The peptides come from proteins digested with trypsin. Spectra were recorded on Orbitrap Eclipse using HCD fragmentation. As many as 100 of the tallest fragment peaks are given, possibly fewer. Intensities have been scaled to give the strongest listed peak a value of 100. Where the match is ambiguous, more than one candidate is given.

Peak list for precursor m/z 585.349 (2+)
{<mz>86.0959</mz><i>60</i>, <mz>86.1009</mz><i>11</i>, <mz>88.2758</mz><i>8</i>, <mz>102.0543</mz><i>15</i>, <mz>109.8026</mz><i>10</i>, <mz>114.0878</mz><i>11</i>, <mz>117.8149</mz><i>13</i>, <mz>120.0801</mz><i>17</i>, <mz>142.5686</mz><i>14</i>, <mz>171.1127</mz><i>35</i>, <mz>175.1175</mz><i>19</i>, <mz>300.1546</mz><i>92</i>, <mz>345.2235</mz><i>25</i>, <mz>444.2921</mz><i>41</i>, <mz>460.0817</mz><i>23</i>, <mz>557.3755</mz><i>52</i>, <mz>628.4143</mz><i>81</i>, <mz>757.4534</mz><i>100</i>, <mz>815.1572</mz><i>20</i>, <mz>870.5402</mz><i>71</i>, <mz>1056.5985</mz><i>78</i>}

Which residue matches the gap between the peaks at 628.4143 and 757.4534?
Here the gap is 129.0391, a match for glutamate (E) with its residue mass of 129.0426.

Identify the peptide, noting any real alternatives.
1) IGELEALVVAR (very strong)

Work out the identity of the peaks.
175.1175 is y1 +R | 345.2235 is y3 +VA | 444.2921 is y4 +V | 557.3755 is y5 +L | 628.4143 is y6 +A | 757.4534 is y7 +E | 870.5402 is y8 +L | 1056.5985 is y10 +GE | 171.1127 is b2 +IG | 300.1546 is b3 +E | 86.0959 is imm L/I | 102.0543 is imm E

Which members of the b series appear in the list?
b2 and b3.